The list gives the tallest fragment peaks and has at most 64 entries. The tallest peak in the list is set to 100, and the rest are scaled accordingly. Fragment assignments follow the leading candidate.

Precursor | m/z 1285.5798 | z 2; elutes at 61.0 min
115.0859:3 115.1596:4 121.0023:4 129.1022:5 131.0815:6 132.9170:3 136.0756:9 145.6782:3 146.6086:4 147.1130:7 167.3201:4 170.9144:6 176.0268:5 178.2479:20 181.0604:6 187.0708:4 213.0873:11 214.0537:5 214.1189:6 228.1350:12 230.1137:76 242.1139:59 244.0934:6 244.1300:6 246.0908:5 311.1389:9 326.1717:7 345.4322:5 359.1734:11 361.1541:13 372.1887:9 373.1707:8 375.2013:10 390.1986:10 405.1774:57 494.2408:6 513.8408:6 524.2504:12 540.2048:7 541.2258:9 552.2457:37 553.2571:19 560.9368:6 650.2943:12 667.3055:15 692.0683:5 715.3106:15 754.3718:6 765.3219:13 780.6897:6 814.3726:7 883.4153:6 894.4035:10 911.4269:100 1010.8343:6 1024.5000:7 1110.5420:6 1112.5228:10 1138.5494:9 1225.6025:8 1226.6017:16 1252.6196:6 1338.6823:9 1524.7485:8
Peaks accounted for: y1 at 147.1130; y3 at 390.1986; y4 at 553.2571; y5 at 667.3055; y6 at 814.3726; y7 at 911.4269; y9 at 1138.5494; b2 at 242.1139; b3 at 405.1774; b4 at 552.2457; b5 at 715.3106; y1-18 at 129.1022; y2-18 at 244.1300; y3-18 at 372.1887; y3-17 at 373.1707; y7-17 at 894.4035; a2 at 214.1189; a4 at 524.2504; internal IN at 228.1350; internal QD at 244.0934; internal YF at 311.1389; internal PFN at 359.1734; internal PFNYQ at 650.2943; internal PFNYQD at 765.3219; Y immonium at 136.0756
Likeliest peptide: (+26.02)-SQYFYIDNDM(+15.99)INIPFNYQDK (90%)
Mods: an acetaldehyde adduct on the N-terminus and oxidation on M10
Mass error: -0.8 ppm
Share of listed intensity explained: 58%
Backbone bonds with an ion: 11 of 19
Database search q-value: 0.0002
Precursor neutral mass: 2569.145 Da
Order taken from the database: S1-Q2, I6-I11, N12-I13, Q18-D19

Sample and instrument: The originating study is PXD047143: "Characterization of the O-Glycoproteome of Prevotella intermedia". Material from Prevotella intermedia ATCC 25611 = DSM 20706 was analysed. Recorded for this sample: strain: ATCC 25611. The protein sample was treated with trypsin for digestion. MS/MS acquired on Orbitrap Fusion Lumos.